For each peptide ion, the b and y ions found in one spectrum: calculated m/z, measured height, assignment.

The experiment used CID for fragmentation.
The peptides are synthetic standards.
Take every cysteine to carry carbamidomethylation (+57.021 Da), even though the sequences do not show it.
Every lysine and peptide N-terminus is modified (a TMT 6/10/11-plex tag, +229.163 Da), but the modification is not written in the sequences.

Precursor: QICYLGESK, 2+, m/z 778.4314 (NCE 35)
(358.2288, 68) b1
(376.2757, 14) y1
(463.3078, 69) y2
(471.3128, 37) b2
(592.3503, 15) y3
(631.3435, 38) b3
(649.3718, 97) y4
(762.4559, 59) y5
(794.4068, 41) b4
(907.4909, 70) b5
(925.5192, 46) y6
(964.5123, 20) b6
(1085.5498, 92) y7
(1093.5549, 66) b7
(1180.5870, 19) b8
(1198.6339, 100) y8

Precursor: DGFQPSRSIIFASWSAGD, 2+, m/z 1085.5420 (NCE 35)
(345.1971, 26) b1
(349.1354, 2) y4
(402.2186, 4) b2
(535.2147, 6) y5
(549.2870, 12) b3
(609.3275, 10) b9 2+
(622.2467, 3) y6
(665.8694, 19) b10 2+
(677.3456, 34) b4
(693.2839, 4) y7
(739.4037, 32) b11 2+
(747.3728, 1) y14 2+
(774.3984, 31) b5
(811.4021, 2) y15 2+
(818.4382, 68) b13 2+
(840.3522, 9) y8
(861.4304, 6) b6
(884.9363, 1) y16 2+
(911.4779, 38) b14 2+
(913.4470, 7) y17 2+
(953.4363, 6) y9
(954.9939, 100) b15 2+
(990.5125, 57) b16 2+
(1017.5315, 14) b7
(1019.0232, 59) b17 2+
(1066.5204, 4) y10
(1104.5636, 5) b8
(1217.6476, 19) b9
(1309.6536, 4) y12
(1330.7317, 42) b10
(1396.6855, 4) y13
(1477.8000, 19) b11
(1493.7383, 37) y14
(1548.8372, 22) b12
(1621.7969, 3) y15
(1635.8693, 14) b13
(1768.8654, 1) y16
(1821.9485, 3) b14
(1825.8867, 38) y17

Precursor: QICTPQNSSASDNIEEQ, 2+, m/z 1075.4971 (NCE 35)
(358.2288, 8) b1
(405.1616, 6) y3
(471.3128, 15) b2
(518.2457, 4) y4
(631.3435, 29) b3
(632.2886, 12) y5
(732.3912, 100) b4
(747.3156, 8) y6
(829.4440, 2) b5
(834.3476, 32) y7
(905.3847, 18) y8
(957.5025, 31) b6
(992.4167, 23) y9
(1158.5775, 35) b8
(1193.4917, 14) y11
(1245.6095, 30) b9
(1316.6466, 69) b10
(1403.6786, 18) b11
(1418.6030, 44) y13
(1518.7056, 15) b12
(1519.6506, 21) y14
(1632.7485, 7) b13
(1679.6813, 6) y15
(1745.8325, 25) b14
(1792.7654, 3) y16
(1874.8751, 14) b15

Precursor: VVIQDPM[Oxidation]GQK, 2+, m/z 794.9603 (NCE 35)
(329.2386, 9) b1
(376.2757, 7) y1
(428.3070, 17) b2
(504.3343, 1) y2
(541.3911, 17) b3
(561.3558, 4) y3
(630.8446, 2) y9 2+
(669.4497, 11) b4
(708.3912, 2) y4
(784.4766, 100) b5
(805.4440, 68) y5
(920.4709, 8) y6
(1028.5648, 1) b7
(1048.5294, 6) y7
(1161.6135, 8) y8
(1213.6448, 3) b9
(1260.6819, 8) y9

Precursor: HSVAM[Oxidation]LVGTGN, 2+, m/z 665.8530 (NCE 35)
(190.0822, 1) y2
(291.1299, 4) y3
(348.1514, 20) y4
(367.2291, 3) b1
(386.2047, 27) b5 2+
(442.7467, 52) b6 2+
(447.2198, 14) y5
(454.2611, 3) b2
(492.2809, 49) b7 2+
(520.7916, 40) b8 2+
(553.3296, 14) b3
(560.3038, 6) y6
(571.3155, 27) b9 2+
(599.8262, 25) b10 2+
(624.3667, 11) b4
(707.3392, 4) y7
(771.4021, 14) b5
(778.3763, 6) y8
(884.4861, 27) b6
(964.4768, 2) y10
(983.5546, 100) b7
(1040.5760, 13) b8

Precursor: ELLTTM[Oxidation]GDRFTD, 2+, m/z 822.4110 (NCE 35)
(359.2128, 40) b1
(382.1609, 2) y3
(472.2969, 42) b2
(538.2620, 100) y4
(585.3809, 56) b3
(586.7662, 15) y10 2+
(631.8342, 34) b9 2+
(643.3083, 3) y11 2+
(653.2889, 3) y5
(686.4286, 30) b4
(705.3685, 19) b10 2+
(710.3104, 29) y6
(755.8923, 57) b11 2+
(787.4763, 20) b5
(857.3458, 6) y7
(934.5117, 10) b6
(958.3935, 10) y8
(991.5331, 5) b7
(1059.4412, 28) y9
(1106.5601, 49) b8
(1172.5253, 16) y10
(1262.6613, 2) b9
(1285.6093, 21) y11

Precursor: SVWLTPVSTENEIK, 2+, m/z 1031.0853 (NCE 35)
(317.2022, 7) b1
(376.2757, 10) y1
(416.2707, 20) b2
(489.3598, 9) y2
(574.8217, 10) y8 2+
(602.3500, 37) b3
(618.4024, 3) y3
(715.4340, 47) b4
(732.4453, 11) y4
(816.4817, 59) b5
(861.4879, 5) y5
(962.5356, 7) y6
(1012.6029, 9) b7
(1049.5676, 15) y7
(1099.6349, 3) b8
(1148.6360, 4) y8
(1200.6826, 1) b9
(1245.6888, 100) y9
(1329.7252, 7) b10
(1346.7365, 38) y10
(1443.7681, 2) b11
(1459.8206, 16) y11
(1572.8107, 6) b12
(1645.8999, 14) y12
(1685.8948, 6) b13
(1744.9683, 3) y13